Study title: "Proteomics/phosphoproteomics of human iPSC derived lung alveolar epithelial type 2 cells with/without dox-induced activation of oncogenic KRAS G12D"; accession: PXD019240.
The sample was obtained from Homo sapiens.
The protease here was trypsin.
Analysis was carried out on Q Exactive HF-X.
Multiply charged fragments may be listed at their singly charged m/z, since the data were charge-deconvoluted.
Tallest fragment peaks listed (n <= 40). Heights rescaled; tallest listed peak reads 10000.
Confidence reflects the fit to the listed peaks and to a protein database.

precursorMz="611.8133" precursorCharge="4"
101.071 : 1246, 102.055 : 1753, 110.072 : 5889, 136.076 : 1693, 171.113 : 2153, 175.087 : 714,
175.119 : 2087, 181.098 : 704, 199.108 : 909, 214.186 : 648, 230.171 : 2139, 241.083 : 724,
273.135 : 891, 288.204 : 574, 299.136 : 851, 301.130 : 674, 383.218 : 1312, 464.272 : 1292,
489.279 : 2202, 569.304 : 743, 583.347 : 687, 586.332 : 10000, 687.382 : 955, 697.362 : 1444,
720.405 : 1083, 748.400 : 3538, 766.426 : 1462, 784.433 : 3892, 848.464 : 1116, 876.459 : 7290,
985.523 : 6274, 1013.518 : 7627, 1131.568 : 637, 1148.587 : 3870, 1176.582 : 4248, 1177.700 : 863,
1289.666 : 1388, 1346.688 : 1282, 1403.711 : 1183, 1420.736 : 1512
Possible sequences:
- [+229.1629]-SFFHQHYLGGQEPTPSNIR, very strong, 99%
PTMs: a TMT 6/10/11-plex tag on the N-terminus; Formula: C108[13C]4H163N30[15N]O31; Theoretical neutral mass: 2443.2236 Da; Bond coverage: 14 of 18; Source protein: Large proline-rich protein BAG6 (BAG6, P46379); Position in protein: 787-805; Measured neutral mass: 2443.224 Da; Order taken from the database: S1-F2, F3-H4, Q11-E12, S16-N17
Fragment annotation:
101.071: Q immonium
102.055: E immonium
110.072: H immonium
136.076: Y immonium
171.113: int LG
175.119: y1
181.098: int PT-H2O
199.108: int PT
230.171: cleaved tag
273.135: int HY-CO
288.204: y2
299.136: int PSN
301.130: int HY
464.272: b2
489.279: y4
569.304: y5-NH3
583.347: a3
586.332: y5
687.382: y6
720.405: a4
748.400: b4
766.426: y7-H2O
784.433: y7
848.464: a5
876.459: b5
985.523: a6
1013.518: b6
1148.587: a7
1176.582: b7
1289.666: b8
1346.688: b9
1403.711: b10